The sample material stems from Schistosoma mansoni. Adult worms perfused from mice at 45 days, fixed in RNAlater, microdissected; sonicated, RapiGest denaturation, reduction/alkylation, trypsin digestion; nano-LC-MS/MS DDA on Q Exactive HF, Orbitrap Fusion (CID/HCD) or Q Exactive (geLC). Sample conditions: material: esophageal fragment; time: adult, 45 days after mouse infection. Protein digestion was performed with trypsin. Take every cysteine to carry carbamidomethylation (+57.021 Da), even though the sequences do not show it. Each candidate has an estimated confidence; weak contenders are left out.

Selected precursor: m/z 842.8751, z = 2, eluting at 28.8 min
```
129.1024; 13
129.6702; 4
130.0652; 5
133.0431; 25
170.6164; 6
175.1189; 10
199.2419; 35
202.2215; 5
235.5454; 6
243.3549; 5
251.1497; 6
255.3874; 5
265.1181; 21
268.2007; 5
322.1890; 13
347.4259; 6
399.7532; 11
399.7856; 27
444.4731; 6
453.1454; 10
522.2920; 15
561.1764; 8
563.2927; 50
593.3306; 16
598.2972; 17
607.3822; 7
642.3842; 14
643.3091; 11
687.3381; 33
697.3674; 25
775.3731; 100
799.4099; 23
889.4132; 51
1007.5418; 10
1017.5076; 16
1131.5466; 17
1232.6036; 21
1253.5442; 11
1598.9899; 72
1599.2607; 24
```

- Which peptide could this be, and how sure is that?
  EYCTNKNPDTWTR
Confidence: 99%

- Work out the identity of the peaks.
  imm. C(cam) = 133.0431; y1 = 175.1189; a2 = 265.1181; b3 = 453.1454; y4 = 563.2927; y6 = 775.3731; y7 = 889.4132; y8 = 1017.5076; y9 = 1131.5466; y10 = 1232.6036

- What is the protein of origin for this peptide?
  Glucose-6-phosphate 1-dehydrogenase (A0A5K4F9P4), residues 151 to 163.